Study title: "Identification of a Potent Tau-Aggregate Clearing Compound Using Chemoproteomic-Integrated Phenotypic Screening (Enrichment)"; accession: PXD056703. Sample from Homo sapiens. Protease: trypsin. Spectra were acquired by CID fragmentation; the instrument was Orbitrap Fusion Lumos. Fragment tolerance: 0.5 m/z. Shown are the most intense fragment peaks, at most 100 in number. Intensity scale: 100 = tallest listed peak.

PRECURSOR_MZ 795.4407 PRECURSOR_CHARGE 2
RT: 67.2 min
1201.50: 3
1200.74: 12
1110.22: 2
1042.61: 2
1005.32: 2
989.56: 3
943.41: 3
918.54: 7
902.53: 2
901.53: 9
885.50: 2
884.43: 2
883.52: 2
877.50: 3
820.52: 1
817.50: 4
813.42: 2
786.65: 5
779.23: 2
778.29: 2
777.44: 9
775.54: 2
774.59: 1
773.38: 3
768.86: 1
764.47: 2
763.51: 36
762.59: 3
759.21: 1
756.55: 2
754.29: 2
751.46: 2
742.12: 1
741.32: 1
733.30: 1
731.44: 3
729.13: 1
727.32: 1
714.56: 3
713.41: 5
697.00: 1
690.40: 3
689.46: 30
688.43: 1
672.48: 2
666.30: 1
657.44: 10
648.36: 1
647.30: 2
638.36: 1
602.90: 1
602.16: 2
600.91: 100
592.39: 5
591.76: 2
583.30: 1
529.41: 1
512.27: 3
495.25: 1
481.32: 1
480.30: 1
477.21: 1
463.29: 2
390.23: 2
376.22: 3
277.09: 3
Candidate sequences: {"YLIPNATQPESK[TMT6plex]": "very strong"}
Mods: a TMT 6/10/11-plex tag on K12
Error: +0.3 ppm
Cleavages seen: 8 of 11
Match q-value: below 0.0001
From protein: 14-3-3 protein beta/alpha (YWHAB, P31946)
Protein positions: 106-117
Taxon: Homo sapiens
Observed mass: 1588.867 Da
Residues whose order the peaks leave open: Y1-L2, P4-N5, E10-S11
Identified fragments: 277.09 (b2); 376.22 (y1); 592.39 (y3); 600.91 (y9²⁺); 657.44 (y10²⁺); 689.46 (y4); 690.40 (y4+i); 756.55 (b7-NH3); 773.38 (b7); 786.65 (precursor-H2O²⁺); 817.50 (y5); 883.52 (b8-H2O); 901.53 (b8); 902.53 (b8+i); 918.54 (y6); 989.56 (y7); 1200.74 (y9)